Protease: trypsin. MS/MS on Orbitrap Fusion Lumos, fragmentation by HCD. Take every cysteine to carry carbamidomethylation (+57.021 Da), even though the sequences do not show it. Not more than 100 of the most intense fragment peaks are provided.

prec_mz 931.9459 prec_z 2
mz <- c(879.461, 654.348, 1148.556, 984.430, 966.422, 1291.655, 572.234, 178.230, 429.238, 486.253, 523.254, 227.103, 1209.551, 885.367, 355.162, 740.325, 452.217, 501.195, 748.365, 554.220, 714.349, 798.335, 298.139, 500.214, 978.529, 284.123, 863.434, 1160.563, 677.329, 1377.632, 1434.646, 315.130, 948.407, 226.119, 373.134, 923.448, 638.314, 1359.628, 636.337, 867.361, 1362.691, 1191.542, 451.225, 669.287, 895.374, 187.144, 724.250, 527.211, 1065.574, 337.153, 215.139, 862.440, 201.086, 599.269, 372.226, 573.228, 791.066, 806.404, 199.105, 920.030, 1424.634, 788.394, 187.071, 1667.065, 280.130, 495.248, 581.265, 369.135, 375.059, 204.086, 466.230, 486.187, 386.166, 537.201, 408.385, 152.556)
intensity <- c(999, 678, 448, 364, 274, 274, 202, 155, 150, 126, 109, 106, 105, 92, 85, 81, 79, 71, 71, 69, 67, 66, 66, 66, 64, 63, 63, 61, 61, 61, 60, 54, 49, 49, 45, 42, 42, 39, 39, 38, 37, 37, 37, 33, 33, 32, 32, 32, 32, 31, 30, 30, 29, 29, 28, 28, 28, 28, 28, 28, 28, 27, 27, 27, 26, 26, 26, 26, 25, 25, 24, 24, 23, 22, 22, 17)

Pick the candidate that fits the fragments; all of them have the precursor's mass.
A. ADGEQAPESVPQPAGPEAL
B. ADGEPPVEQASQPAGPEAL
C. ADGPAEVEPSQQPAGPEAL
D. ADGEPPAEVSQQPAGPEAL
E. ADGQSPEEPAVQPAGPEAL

Final answer: A, ADGEQAPESVPQPAGPEAL. The b and y ion matches total 19 for A, 8 for B, 7 for C, 8 for D and 7 for E.

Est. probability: 99%
Assignments: 429.238 -> y4, 486.253 -> y5, 654.348 -> y7, 879.461 -> y9, 978.529 -> y10, 1065.574 -> y11, 1291.655 -> y13, 1362.691 -> y14, 187.071 -> b2, 373.134 -> b4, 501.195 -> b5, 572.234 -> b6, 669.287 -> b7, 798.335 -> b8, 885.367 -> b9, 984.430 -> b10, 1209.551 -> b12, 1377.632 -> b14, 1434.646 -> b15, 636.337 -> y7-H2O, 862.440 -> y9-NH3, 554.220 -> b6-H2O, 867.361 -> b9-H2O, 966.422 -> b10-H2O, 1191.542 -> b12-H2O, 1359.628 -> b14-H2O, 201.086 -> int(EA), 226.119 -> int(PQ), 227.103 -> int(PE), 280.130 -> int(APE-H2O), 284.123 -> int(GPE), 298.139 -> int(APE), 315.130 -> int(GEQ), 355.162 -> int(AGPE), 386.166 -> int(GEQA), 452.217 -> int(PAGPE), 523.254 -> int(PAGPEA), 638.314 -> int(PESVPQ)